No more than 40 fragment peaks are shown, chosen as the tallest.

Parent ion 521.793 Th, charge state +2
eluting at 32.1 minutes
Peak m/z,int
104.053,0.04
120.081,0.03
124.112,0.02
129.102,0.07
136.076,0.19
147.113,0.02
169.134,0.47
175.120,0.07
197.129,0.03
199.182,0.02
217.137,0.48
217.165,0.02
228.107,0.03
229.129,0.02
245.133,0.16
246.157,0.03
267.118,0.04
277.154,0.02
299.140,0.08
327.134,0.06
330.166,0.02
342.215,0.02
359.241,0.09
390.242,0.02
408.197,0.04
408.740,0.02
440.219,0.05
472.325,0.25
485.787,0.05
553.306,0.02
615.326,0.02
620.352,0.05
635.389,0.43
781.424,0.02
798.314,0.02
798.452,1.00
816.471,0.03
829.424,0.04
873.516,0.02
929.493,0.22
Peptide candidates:
1. LMYYLIAR | very high
Molecular formula: C50H79N11O11S; Protein match: Small ribosomal subunit protein uS2 (rps2, Q6LZG2); Protein positions: 167-174; Cleavage: one end was not made by the enzyme; Order not fixed by the main ion series: none
Assignments:
- 175.120: y1
- 246.157: y2
- 359.241: y3
- 472.325: y4
- 635.389: y5
- 798.452: y6
- 929.493: y7
- 245.133: b2
- 408.197: b3
- 229.129: y2-17
- 342.215: y3-17
- 781.424: y6-17
- 217.137: a2
- 277.154: int. YL
- 299.140: int. YY-28
- 327.134: int. YY
- 390.242: int. YLI
- 440.219: int. YYL
- 553.306: int. YYLI
- 104.053: immonium M
- 136.076: immonium Y

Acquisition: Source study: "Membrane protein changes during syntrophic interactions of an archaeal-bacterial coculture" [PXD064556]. The study covers Nitratidesulfovibrio vulgaris str. Hildenborough and Methanococcus maripaludis S2. Experimental condition: treatment: monoculture; material: whole cells; medium: CCMA medium, anaerobic, 37 °C; time: stationary phase. The peptides result from digestion with trypsin. Instrument: Orbitrap Exploris 480, HCD.